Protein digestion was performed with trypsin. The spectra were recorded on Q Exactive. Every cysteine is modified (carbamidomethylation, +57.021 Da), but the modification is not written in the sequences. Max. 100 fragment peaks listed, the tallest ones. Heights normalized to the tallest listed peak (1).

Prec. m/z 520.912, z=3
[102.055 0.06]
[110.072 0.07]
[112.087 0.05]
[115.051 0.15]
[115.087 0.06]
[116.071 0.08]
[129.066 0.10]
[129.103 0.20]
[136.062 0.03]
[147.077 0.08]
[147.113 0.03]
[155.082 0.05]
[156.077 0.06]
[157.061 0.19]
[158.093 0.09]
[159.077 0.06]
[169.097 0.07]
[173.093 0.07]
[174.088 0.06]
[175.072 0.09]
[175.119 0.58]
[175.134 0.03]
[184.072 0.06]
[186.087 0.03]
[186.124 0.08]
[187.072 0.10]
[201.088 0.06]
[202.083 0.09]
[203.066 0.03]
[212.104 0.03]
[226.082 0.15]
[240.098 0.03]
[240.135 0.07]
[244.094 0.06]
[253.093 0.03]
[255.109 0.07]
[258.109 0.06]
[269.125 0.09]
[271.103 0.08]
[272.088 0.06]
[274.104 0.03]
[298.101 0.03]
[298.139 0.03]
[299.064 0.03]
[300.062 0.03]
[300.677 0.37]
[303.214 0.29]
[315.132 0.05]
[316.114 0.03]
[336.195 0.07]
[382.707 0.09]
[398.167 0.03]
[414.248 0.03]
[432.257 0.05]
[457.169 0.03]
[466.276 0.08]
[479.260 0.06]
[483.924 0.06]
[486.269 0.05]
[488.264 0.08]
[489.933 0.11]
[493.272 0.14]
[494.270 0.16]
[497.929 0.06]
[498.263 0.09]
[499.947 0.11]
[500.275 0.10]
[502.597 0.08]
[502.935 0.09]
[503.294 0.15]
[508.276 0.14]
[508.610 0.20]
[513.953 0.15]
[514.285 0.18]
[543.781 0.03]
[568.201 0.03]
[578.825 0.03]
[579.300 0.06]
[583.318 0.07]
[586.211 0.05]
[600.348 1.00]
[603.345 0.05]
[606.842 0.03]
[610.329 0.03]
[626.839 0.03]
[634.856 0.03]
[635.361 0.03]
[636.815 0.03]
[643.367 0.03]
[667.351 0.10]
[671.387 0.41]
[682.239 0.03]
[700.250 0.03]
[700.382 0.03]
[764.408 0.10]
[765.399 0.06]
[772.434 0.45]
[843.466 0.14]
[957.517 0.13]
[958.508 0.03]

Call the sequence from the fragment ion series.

With a charge of 3+, the precursor at m/z 520.912 amounts to 1559.714 Da as a neutral molecule.

Stepping through the y ions from the C-terminus, beginning from water plus a proton (19.018):
y1 175.119: +156.101 = R
y2 303.214: +128.095 = K
y3 432.257: +129.043 = E
y4 503.294: +71.037 = A
y5 600.348: +97.054 = P
y6 671.387: +71.039 = A
y7 772.434: +101.047 = T
y8 843.466: +71.032 = A
y9 957.517: +114.051 = N
Subtract the last y ion from the whole peptide (MH+): 603.20 = an unresolved gap

b series (read from the N-terminus; start 1.007, a proton):
b ion 115.051: +114.044 = a mass that would fit N, or G + G
b ion 202.083: +87.032 = S

From b 202.083, y 957.517 and the neutral mass: 402.13 = an unresolved gap

What the steps support is <gap 114.044>S<gap 402.13>NATAPAEKR; they leave the rest open.

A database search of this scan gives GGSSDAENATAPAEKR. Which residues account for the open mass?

The gap of 114.044 is GG, calculated 114.043.
The gap of 402.13 is SDAE, calculated 402.139.
The peptide's calculated mass is 1559.718 Da.

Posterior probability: 0.99
Explained peaks: E immonium 102.055; R-NH3 immonium 112.087; b2 115.051; int(SS-CO) 147.077; int(AT-H2O) 155.082; int(SS-H2O) 157.061; y1-NH3 158.093; int(DA-CO) 159.077; int(AP) 169.097; int(AT) 173.093; a3 174.088; int(SS) 175.072; y1 175.119; b3-H2O 184.072; int(NA) 186.087; int(DA) 187.072; int(AE) 201.088; b3 202.083; int(SD) 203.066; int(EN-H2O) 226.082; int(APA) 240.135; int(EN) 244.094; b4-H2O 271.103; int(SDA) 274.104; int(PAE) 298.139; y5(2+) 300.677; y2 303.214; int(AEN) 315.132; int(DAE) 316.114; y6(2+) 336.195; y3-H2O 414.248; y3 432.257; b6-H2O 457.169; y9(2+) 479.260; y4-NH3 486.269; y4 503.294; y10(2+) 543.781; y11(2+) 579.300; y5-NH3 583.318; b7-H2O 586.211; y5 600.348; y12(2+) 636.815; y6 671.387; b8-H2O 700.250; y7 772.434; y8 843.466; y9 957.517